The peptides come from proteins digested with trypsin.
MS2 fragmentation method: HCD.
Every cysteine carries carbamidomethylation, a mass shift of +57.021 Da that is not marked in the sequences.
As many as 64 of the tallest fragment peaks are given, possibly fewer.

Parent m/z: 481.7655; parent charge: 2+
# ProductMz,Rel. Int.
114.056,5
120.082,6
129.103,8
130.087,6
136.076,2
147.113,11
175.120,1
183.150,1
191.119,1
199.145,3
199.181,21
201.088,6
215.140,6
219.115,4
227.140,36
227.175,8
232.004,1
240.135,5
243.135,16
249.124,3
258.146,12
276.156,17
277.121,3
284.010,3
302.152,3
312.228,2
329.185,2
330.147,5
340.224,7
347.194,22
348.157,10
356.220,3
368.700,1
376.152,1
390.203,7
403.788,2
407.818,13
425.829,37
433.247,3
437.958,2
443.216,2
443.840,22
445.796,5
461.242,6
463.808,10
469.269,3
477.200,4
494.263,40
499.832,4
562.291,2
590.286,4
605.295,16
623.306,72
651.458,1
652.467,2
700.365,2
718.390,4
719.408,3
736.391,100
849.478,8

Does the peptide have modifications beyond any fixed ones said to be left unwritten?
Yes; acetylation on the N-terminus.

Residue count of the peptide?
It contains 8 residues.

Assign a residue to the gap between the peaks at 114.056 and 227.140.
Subtraction gives 113.084, which matches the residue mass of leucine or isoleucine (L/I) (113.084).

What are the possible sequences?
(+42.01)-AILEFAEK
Probability: 99%

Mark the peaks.
mz,ion
114.056,b1
120.082,imm(F)
129.103,y1-H2O
130.087,y1-NH3
147.113,y1
191.119,internal FA-CO
199.145,a2
199.181,internal IL-CO
201.088,internal AE
215.140,internal LE-CO
219.115,internal FA
227.140,b2
227.175,internal IL
243.135,internal LE
249.124,internal EF-CO
258.146,y2-H2O
276.156,y2
277.121,internal EF
312.228,a3
329.185,y3-H2O
330.147,internal EFA-H2O
340.224,b3
347.194,y3
348.157,internal EFA
356.220,internal ILE
368.700,y6²⁺
390.203,internal LEF
461.242,internal LEFA
469.269,b4
477.200,internal EFAE
494.263,y4
605.295,y5-H2O
623.306,y5
736.391,y6
849.478,y7

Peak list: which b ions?
b1, b2, b3 and b4.